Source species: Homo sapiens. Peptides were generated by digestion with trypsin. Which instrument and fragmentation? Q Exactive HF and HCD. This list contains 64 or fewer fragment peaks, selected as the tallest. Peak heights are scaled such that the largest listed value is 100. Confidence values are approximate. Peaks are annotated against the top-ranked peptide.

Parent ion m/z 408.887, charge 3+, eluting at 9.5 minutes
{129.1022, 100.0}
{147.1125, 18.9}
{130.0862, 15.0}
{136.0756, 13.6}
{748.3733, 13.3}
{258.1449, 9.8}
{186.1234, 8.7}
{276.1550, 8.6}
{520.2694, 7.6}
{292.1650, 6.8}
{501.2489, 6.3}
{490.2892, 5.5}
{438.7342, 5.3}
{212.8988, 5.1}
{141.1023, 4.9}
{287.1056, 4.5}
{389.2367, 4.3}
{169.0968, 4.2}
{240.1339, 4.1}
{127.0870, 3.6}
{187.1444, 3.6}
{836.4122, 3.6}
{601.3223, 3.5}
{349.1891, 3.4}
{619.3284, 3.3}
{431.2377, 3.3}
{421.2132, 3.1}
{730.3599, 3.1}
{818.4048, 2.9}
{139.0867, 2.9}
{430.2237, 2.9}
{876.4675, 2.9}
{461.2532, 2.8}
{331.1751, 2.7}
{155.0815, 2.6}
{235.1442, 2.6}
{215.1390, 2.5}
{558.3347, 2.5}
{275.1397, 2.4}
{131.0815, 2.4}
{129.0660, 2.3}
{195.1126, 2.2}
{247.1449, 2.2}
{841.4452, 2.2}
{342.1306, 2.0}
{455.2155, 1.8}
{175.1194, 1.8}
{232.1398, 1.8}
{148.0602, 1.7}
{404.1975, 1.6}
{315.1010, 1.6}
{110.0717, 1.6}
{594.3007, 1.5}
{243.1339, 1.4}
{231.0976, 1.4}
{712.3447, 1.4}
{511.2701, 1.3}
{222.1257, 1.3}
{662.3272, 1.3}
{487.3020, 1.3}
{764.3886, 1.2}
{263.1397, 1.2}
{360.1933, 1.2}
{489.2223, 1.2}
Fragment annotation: 147.11: y1+ +K, 276.16: y2+ +E, 389.24: y3+ +I, 490.29: y4+ +T, 619.33: y5+ +E, 748.37: y6+ +E, 876.47: y7+ +K, 438.73: y7++, 520.27: y8++ +Y, 186.12: b2+ +GK, 349.19: b3+ +Y, 836.41: b7+, 129.10: y1-H2O+, 130.09: y1-NH3+, 258.14: y2-H2O+, 601.32: y5-H2O+, 730.36: y6-H2O+, 430.22: y7-NH3++, 511.27: y8-H2O++, 169.10: b2-NH3+, 331.18: b3-H2O+, 818.40: b7-H2O+, 187.14: TI-CO internal, 215.14: TI internal, 231.10: ET internal, 243.13: IE internal, 292.17: KY internal, 136.08: imm Y
Best hit: GKYKEETIEK, probability 99%
Formula: C54H89N13O19; Bond coverage: 8 of 9; Protein match: Large ribosomal subunit protein uL24 (RPL26, P61254); Position in protein: 133-142; Species: Homo sapiens